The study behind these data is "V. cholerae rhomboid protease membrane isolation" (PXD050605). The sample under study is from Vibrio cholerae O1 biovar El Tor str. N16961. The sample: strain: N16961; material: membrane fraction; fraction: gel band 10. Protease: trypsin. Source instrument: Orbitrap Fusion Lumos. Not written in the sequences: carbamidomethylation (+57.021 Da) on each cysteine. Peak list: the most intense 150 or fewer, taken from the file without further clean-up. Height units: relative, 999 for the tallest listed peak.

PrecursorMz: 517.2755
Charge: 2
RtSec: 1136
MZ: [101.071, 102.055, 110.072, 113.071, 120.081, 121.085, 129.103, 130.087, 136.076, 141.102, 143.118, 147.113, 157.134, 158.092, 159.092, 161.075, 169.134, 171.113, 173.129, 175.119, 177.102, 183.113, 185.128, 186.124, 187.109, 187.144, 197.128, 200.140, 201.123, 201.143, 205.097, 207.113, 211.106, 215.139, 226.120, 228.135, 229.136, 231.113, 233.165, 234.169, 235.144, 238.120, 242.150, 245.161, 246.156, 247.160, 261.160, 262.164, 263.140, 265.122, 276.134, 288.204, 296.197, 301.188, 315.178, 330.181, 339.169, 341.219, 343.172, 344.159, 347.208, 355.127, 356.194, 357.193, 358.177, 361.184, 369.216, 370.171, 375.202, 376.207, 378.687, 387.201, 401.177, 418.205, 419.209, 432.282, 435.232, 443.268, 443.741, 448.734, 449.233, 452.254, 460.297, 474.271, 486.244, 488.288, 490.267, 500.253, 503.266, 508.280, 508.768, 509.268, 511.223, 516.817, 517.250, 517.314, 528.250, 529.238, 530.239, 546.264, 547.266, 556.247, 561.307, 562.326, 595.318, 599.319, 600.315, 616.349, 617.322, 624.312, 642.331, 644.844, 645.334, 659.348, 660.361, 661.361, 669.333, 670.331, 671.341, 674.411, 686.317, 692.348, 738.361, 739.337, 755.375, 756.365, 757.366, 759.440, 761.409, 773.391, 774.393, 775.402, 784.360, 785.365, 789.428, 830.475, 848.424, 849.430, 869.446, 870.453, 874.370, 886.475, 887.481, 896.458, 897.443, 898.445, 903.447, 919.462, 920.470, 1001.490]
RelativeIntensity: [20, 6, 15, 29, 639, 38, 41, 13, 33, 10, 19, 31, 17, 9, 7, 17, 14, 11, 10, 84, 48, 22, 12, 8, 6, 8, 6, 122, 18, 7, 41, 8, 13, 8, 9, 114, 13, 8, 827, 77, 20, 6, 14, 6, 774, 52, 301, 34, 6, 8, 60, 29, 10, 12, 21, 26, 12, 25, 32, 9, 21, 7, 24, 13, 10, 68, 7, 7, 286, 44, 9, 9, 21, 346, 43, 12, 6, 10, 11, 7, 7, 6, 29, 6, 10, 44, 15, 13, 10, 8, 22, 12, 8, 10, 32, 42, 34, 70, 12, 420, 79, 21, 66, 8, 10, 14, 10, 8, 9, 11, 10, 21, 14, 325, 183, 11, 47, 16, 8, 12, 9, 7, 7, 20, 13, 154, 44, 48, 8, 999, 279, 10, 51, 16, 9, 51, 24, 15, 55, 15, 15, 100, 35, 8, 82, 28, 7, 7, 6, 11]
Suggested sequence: FLNLQGDAR (high)
Modified residues: none; Formula: C45H72N14O14; Error: +1.2 ppm; Intensity explained: 79%; Protein: MSHA pilin protein MshA (VC_0409, H9L4Q5); Position in protein: 33-41; Protein's organism: Vibrio cholerae; Residues the ladder does not order: none
Fragment ions: 101.071 Q immonium, 120.081 F immonium, 121.085 F immonium M+1, 158.092 y1-NH3, 175.119 y1, 200.140 internal LN-CO, 201.143 internal LN-CO M+1, 228.135 internal LN, 229.136 internal LN M+1, 233.165 a2, 234.169 a2 M+1, 242.150 internal LQ, 246.156 y2, 247.160 y2 M+1, 261.160 b2, 262.164 b2 M+1, 265.122 y5-NH3++, 330.181 y6++, 341.219 internal LNL, 343.172 y3-H2O, 344.159 y3-NH3, 347.208 a3, 356.194 internal NLQ, 357.193 b3-H2O, 358.177 b3-NH3, 361.184 y3, 375.202 b3, 376.207 b3 M+1, 378.687 y7-NH3++, 387.201 y7++, 401.177 y4-NH3, 418.205 y4, 419.209 y4 M+1, 435.232 y8-NH3++, 443.741 y8++, 488.288 b4, 528.250 y5-H2O, 529.238 y5-NH3, 530.239 y5-NH3 M+1, 546.264 y5, 547.266 y5 M+1, 599.319 b5-NH3, 616.349 b5, 659.348 y6, 755.375 y7-H2O, 756.365 y7-NH3, 757.366 y7-NH3 M+1, 773.391 y7, 774.393 y7 M+1, 775.402 y7 M+2, 869.446 y8-NH3, 870.453 y8-NH3 M+1, 886.475 y8, 887.481 y8 M+1